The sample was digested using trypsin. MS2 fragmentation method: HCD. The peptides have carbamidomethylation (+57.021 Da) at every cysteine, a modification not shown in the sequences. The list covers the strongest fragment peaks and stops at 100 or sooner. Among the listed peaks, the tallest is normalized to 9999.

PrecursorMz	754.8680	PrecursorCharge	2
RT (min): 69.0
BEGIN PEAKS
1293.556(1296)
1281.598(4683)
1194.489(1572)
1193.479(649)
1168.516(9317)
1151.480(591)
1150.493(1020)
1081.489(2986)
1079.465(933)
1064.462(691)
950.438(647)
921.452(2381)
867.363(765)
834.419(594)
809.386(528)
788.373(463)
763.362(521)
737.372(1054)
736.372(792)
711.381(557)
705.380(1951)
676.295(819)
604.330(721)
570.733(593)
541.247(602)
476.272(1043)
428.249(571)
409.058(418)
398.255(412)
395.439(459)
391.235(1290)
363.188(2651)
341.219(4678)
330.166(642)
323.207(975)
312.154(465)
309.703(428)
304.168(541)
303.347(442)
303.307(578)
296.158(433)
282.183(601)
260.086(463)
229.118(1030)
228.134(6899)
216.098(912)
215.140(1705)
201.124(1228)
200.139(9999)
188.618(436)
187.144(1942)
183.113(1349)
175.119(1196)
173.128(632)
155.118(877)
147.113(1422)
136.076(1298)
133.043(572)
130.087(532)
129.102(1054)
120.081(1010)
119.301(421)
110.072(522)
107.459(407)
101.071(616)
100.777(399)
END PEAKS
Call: NLLSCSETQISEK
ID confidence: 99%
Modified residues: only the fixed ones
Theoretical neutral mass: 1507.7188 Da
Mass error: +1.7 ppm
Matched intensity: 66%
Bonds covered: 10 of 12
Ions assigned: 101.071 [Q immonium], 129.102 [y(1)-H2O+], 130.087 [y(1)-NH3+], 133.043 [C(cam) immonium], 147.113 [y(1)+], 173.128 [LS-CO internal], 183.113 [LS-H2O internal], 200.139 [a(2)+], 201.124 [LS internal], 228.134 [b(2)+], 312.154 [ISE-H2O internal], 323.207 [b(3)-H2O+], 330.166 [ISE internal], 341.219 [b(3)+], 363.188 [y(3)+], 428.249 [b(4)+], 476.272 [y(4)+], 541.247 [y(9)++], 604.330 [y(5)+], 705.380 [y(6)+], 834.419 [y(7)+], 921.452 [y(8)+], 1064.462 [y(9)-NH3+], 1081.489 [y(9)+], 1151.480 [y(10)-NH3+], 1168.516 [y(10)+], 1281.598 [y(11)+]